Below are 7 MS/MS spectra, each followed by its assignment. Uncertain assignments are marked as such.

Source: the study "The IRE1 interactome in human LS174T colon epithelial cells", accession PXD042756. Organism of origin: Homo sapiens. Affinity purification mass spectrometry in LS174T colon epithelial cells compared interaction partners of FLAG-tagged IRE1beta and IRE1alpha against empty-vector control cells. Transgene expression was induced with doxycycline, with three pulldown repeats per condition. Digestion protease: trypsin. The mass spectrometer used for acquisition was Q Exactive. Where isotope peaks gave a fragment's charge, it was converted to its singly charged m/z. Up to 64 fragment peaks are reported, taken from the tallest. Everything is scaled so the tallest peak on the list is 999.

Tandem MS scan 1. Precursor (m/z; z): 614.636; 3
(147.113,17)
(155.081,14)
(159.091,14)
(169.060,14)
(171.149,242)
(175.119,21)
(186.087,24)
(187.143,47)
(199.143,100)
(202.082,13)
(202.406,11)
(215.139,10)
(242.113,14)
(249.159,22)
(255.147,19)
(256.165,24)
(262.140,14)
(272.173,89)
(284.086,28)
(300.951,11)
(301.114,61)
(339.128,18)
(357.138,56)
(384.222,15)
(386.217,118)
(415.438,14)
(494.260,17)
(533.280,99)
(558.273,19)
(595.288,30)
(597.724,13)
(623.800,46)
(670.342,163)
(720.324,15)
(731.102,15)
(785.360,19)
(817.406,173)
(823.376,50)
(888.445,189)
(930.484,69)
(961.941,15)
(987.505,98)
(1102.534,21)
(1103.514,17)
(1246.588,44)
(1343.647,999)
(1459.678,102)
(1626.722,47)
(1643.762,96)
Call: unassigned

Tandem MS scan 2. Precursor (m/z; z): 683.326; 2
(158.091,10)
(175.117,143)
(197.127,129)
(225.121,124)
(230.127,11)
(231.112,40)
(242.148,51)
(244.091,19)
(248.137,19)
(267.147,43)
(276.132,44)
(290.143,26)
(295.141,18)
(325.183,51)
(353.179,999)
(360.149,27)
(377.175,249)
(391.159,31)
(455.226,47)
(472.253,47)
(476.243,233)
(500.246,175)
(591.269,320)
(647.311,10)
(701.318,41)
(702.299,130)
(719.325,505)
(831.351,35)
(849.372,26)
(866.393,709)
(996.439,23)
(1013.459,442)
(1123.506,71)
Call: [Gln->pyro-Glu]-QLQFFQDVSDR (firm, 99%)
Explained peaks:
ion	m/z
b3	353.179
y7	866.393
y6	719.325
y8	1013.459
y5	591.269
y3	377.175
y4	476.243
b4	500.246
y1	175.117
y6-NH3	702.299
a2	197.127
b2	225.121
y9-H2O	1123.506
int. LQ	242.148
a3	325.183
a4	472.253
int. QF	276.132
int. FF-CO	267.147
y6-H2O	701.318
int. FQD	391.159
y3-NH3	360.149
y7-NH3	849.372
y2	290.143
y8-NH3	996.439
int. QD	244.091
int. QF-CO	248.137
int. FF	295.141
b5	647.311
y1-NH3	158.091

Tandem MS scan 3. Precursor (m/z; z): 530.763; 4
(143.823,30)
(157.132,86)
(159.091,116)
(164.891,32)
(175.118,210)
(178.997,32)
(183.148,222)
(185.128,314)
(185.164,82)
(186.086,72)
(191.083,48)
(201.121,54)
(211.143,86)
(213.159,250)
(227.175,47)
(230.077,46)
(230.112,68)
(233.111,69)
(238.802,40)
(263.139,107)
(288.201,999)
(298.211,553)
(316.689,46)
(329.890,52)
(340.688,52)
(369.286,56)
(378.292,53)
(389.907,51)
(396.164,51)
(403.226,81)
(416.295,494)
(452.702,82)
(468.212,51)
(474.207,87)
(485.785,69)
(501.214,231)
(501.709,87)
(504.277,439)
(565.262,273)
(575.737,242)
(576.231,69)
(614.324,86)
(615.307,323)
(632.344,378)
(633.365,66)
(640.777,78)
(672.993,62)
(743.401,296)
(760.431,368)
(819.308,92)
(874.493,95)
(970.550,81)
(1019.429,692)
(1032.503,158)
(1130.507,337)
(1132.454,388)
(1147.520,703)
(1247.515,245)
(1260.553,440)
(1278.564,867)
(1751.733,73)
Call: DNWHEHISMPLQTDLRK (firm, 99%)
Explained peaks:
ion	m/z
b8	1019.429
y3	416.295
b9-H2O	1132.454
y6	760.431
y6-NH3	743.401
b10	1247.515
b9++	575.737
b8-H2O++	501.214
imm(W)	159.091
b6	819.308
b8-NH3++	501.709
y8	970.550
y8++	485.785
b2	230.077
y5++	316.689

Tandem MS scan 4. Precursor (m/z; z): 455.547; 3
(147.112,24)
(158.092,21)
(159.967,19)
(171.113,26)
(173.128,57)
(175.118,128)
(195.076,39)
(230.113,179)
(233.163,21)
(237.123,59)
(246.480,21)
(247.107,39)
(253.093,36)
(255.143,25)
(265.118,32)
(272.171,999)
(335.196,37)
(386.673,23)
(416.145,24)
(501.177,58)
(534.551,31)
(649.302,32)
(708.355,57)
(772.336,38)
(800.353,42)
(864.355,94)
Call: TQYTVTM[Oxidation]HDPR (good, 90%)
Explained peaks:
ion	m/z
y2	272.171
b2	230.113
y1	175.118
int. YT-CO	237.123
int. TM[Oxidation]HD	501.177
int. YT-H2O	247.107
y6	772.336
int. HD	253.093
int. YT	265.118
y2-NH3	255.143
y6++	386.673
y1-NH3	158.092

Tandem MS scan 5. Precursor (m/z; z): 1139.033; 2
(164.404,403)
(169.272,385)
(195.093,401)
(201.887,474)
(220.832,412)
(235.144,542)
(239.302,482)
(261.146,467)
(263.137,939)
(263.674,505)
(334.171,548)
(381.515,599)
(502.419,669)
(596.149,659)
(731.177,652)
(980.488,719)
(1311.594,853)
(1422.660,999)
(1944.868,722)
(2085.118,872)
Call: unassigned

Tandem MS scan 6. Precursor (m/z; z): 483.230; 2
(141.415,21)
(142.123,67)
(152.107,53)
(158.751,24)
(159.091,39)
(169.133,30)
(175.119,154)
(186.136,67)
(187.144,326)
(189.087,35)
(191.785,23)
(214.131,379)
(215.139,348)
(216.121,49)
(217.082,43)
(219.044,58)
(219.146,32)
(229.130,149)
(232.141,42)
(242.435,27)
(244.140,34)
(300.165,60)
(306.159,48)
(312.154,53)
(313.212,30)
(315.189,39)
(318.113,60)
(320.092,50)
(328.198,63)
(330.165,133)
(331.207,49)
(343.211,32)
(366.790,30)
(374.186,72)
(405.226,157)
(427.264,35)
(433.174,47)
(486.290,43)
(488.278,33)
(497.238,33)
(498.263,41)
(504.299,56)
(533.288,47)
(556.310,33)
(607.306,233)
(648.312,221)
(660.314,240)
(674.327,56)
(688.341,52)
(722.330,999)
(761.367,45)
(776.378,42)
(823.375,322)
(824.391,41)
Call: no reliable match

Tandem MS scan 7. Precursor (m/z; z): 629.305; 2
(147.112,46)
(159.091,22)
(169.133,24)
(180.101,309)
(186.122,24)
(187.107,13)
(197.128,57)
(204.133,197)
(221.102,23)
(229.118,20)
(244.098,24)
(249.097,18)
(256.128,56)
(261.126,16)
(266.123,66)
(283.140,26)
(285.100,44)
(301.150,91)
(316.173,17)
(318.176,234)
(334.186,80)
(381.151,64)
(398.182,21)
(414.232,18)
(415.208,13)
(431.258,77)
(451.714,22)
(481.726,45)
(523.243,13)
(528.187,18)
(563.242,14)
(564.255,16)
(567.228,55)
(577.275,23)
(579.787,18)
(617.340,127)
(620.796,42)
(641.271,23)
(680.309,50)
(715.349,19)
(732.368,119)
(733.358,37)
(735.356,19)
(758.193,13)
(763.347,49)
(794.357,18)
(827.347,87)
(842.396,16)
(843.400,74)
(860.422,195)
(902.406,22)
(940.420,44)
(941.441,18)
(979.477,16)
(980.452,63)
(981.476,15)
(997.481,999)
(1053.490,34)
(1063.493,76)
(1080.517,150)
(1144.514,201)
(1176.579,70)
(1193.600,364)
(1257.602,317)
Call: not identified